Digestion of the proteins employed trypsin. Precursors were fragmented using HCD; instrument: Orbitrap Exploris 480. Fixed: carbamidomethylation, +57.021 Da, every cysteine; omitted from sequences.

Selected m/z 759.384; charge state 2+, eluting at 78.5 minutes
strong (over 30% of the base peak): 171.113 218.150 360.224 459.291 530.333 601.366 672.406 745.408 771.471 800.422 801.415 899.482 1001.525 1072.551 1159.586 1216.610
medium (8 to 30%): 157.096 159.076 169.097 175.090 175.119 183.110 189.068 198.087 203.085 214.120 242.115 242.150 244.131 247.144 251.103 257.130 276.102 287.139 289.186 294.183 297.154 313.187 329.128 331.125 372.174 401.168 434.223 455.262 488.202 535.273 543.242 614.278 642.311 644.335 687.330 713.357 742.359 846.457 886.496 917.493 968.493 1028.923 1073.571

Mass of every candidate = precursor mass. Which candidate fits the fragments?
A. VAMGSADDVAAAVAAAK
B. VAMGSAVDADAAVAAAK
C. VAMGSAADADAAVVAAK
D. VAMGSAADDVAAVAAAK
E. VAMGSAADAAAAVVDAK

A
Matched b and y ion counts: 14 for A, 11 for B, 7 for C, 11 for D and 6 for E.

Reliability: 99%
Matched peaks: y2 (218.15), y3 (289.19), y4 (360.22), y5 (459.29), y6 (530.33), y7 (601.37), y8 (672.41), y9 (771.47), y10 (886.50), y11 (1001.53), y12 (1072.55), y13 (1159.59), y14 (1216.61), b2 (171.11), internal-SA (159.08), internal-AM-CO (175.09), internal-MG (189.07), internal-AM (203.09), internal-AAA (214.12), internal-VAA (242.15), internal-MGS (276.10), internal-VAAA (313.19), internal-GSAD (331.13), internal-ADDV (401.17)